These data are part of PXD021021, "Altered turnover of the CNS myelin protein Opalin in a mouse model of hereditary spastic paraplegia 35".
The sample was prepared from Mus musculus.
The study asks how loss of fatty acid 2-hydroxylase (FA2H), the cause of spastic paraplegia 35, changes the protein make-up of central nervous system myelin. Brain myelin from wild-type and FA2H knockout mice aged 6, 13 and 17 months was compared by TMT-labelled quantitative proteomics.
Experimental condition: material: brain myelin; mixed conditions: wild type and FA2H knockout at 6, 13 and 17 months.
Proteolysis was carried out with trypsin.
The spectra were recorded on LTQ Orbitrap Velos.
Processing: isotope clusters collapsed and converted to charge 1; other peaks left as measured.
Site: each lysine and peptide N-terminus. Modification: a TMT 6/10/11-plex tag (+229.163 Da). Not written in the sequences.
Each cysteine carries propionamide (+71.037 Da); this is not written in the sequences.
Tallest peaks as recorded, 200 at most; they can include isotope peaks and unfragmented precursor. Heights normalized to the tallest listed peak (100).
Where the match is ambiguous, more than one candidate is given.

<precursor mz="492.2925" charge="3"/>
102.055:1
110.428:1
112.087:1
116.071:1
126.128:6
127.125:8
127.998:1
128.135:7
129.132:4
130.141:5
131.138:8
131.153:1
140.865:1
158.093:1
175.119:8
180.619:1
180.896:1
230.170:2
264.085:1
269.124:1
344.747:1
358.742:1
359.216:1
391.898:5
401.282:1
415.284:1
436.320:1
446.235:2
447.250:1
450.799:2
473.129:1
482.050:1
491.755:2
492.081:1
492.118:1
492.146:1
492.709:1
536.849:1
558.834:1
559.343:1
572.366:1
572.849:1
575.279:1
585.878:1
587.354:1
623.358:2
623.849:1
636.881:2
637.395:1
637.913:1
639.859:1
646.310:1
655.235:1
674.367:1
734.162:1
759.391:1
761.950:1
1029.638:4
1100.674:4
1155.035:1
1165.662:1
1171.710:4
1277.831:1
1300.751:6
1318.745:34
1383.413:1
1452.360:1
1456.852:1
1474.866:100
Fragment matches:
- 175.12: y1
- 446.24: y4
- 575.28: y5
- 646.31: y6
- 558.83: y8²⁺
- 359.22: b1
- 358.74: b2²⁺
- 415.28: b3²⁺
- 450.80: b4²⁺
- 1029.64: b5
- 1100.67: b6
- 1171.71: b7
- 1300.75: b8
- 158.09: y1-NH3
- 1474.87: p
- 102.06: imm. E
- 112.09: imm. R-NH3
- 230.17: intact tag
- 126.13: reporter ion
- 127.13: reporter ion
- 128.14: reporter ion
- 129.13: reporter ion
- 130.14: reporter ion
- 131.14: reporter ion
Rank 1: EKLAEAAER
Estimated probability: 99%
Runners-up: none found
Molecular formula: C58[13C]8H113N15[15N]2O20; Theoretical neutral mass: 1473.8557 Da; Matched intensity: 72%; Bond coverage: 8 of 8; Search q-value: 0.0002; From protein: Small VCP/p97-interacting protein (Svip, Q3UZP4); Protein positions: 23-31; Taxon: Mus musculus; Residues the ladder does not order: none